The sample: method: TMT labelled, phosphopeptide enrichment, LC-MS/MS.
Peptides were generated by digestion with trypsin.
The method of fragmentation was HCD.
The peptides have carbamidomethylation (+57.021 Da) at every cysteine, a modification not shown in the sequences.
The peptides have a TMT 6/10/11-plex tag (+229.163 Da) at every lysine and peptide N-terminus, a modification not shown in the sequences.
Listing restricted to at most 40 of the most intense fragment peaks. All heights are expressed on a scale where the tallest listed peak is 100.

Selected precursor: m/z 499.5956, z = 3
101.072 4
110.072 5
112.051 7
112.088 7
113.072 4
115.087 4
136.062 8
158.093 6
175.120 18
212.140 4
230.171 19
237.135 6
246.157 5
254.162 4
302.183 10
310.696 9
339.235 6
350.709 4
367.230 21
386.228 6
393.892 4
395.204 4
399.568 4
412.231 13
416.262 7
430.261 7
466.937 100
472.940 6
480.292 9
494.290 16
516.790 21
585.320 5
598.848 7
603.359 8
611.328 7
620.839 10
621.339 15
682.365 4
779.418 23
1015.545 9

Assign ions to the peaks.
y1 (175.120), y2 (246.157), b1 (367.230), b3 2+ (310.696), b6 2+ (430.261), b7 2+ (494.290), y1-NH3 (158.093), y4-H3PO4 (412.231), y6-H3PO4 (611.328), y7-H3PO4 (682.365), y8-H3PO4 (779.418), y10-H3PO4 2+ (516.790), b3-NH3 (603.359), b3-NH3 2+ (302.183), b4-NH3 2+ (350.709), b5-NH3 2+ (386.228), a1 (339.235), precursor-H3PO4 3+ (466.937), int. PR (254.162), imm. Q (101.072), imm. H (110.072), imm. R-NH3 (112.088), whole tag (230.171)

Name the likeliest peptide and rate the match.
HPRPAAQPS[Phospho]AR
Confidence: 0.99

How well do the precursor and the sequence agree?
Since the calculated m/z is 499.5943, the error works out to +2.5 ppm.

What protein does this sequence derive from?
Mitochondrial carrier homolog 1 (Mtch1, Q791T5), residues 53 to 63.

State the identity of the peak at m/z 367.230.
Assignment for m/z 367.230: b1, i.e. the first residue (H), charge 1+.

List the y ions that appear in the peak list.
y1 and y2.